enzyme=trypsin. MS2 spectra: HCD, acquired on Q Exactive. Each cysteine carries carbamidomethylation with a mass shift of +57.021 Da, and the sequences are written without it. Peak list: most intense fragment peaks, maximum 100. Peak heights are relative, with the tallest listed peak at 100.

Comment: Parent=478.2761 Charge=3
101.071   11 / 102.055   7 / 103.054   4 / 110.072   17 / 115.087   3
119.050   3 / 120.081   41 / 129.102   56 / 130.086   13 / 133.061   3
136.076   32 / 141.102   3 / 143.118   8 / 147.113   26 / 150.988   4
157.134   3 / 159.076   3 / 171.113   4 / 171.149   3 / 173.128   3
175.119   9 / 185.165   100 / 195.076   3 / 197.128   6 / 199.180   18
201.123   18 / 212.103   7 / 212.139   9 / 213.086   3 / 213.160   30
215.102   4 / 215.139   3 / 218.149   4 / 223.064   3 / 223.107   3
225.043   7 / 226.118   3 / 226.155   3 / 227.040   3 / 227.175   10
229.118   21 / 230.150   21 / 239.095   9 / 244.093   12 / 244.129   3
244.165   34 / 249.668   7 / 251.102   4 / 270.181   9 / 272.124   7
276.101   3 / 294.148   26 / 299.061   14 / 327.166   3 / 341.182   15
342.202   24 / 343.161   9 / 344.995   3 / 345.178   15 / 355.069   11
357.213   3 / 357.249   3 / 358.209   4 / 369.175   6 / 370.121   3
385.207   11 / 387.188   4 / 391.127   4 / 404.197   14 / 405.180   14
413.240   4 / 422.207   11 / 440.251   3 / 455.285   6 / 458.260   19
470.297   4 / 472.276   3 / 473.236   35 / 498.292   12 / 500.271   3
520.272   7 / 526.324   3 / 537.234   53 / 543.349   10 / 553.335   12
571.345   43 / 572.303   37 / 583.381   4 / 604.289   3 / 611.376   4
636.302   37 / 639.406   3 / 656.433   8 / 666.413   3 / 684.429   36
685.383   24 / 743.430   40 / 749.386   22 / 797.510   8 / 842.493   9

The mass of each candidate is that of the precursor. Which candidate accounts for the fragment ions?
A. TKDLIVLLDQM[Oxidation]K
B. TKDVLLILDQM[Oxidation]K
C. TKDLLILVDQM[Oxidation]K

C fits best. b and y ions that find a matching peak: 8 for A, 6 for B and 12 for C.

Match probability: 0.99
Identified fragments:
129.102 y1-H2O
537.234 y4
571.345 b5
636.302 y5
572.303 y5-CH4SO
684.429 b6
473.236 y4-CH4SO
147.113 y1
294.148 y2
685.383 y6-CH4SO
342.202 internal DLL
749.386 y6
230.150 b2
458.260 b4
345.178 b3
404.197 y3-H2O
405.180 y3-NH3
130.086 y1-NH3
553.335 b5-H2O
101.071 imm(Q)
422.207 y3
543.349 a5
343.161 internal VDQ
212.139 b2-H2O
797.510 b7
656.433 a6
455.285 internal DLLI
470.297 internal KDLL
358.209 y3-CH4SO
391.127 internal DQM[Oxidation]
440.251 b4-H2O
357.213 internal KDL
666.413 b6-H2O
327.166 b3-H2O